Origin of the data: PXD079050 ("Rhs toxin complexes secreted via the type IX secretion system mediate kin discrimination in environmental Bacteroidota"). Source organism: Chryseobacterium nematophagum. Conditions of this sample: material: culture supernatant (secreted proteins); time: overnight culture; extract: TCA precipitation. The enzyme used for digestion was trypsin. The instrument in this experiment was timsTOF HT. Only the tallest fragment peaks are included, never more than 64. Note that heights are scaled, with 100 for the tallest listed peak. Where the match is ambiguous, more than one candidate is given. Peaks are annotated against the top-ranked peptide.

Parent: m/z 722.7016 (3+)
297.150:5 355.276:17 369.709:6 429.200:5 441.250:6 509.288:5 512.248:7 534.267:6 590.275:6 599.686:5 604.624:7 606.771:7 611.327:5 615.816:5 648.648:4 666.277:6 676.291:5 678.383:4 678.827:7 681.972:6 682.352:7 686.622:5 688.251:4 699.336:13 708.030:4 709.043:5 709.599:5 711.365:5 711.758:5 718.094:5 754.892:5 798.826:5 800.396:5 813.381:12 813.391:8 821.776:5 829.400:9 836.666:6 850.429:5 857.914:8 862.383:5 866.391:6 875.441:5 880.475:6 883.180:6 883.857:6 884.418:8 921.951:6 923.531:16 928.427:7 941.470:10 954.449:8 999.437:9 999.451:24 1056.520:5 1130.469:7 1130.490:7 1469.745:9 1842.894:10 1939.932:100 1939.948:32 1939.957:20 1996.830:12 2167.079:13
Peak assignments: no ion series assigned
Top candidate: no reliable match
Precursor neutral mass: 2165.083 Da